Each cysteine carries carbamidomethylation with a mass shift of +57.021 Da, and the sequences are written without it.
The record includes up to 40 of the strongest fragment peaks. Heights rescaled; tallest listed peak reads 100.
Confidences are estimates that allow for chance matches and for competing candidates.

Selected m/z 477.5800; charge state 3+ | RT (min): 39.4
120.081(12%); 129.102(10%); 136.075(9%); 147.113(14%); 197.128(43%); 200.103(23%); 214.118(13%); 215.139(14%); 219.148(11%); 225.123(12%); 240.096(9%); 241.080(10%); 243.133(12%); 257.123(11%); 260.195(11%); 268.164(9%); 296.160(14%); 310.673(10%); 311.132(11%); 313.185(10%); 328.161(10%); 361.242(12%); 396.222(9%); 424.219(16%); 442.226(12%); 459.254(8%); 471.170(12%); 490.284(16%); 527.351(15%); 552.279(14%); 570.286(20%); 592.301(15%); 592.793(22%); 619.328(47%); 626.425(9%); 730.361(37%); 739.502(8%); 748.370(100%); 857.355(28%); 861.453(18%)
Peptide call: ELAQQIEEETIK (confidence 90%)
Elemental formula: C61H103N15O24; Monoisotopic mass: 1429.7300 Da; Matched intensity: 62%; Measured neutral mass: 1429.718 Da; Residues whose order the peaks leave open: E1-L2, A3-Q4
Assigned peaks: 129.10: y1-H2O, 147.11: y1, 200.10: int AQ, 215.14: a2, 225.12: b2-H2O, 243.13: b2, 257.12: int QQ, 260.20: y2, 296.16: b3-H2O, 313.19: int LAQ, 328.16: int AQQ, 361.24: y3, 424.22: b4-H2O, 442.23: b4, 490.28: y4, 552.28: b5-H2O, 570.29: b5, 619.33: y5, 730.36: y6-H2O, 748.37: y6, 861.45: y7

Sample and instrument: The analysed material came from Homo sapiens. Proteolytic enzyme: trypsin. Peptides were fragmented with HCD.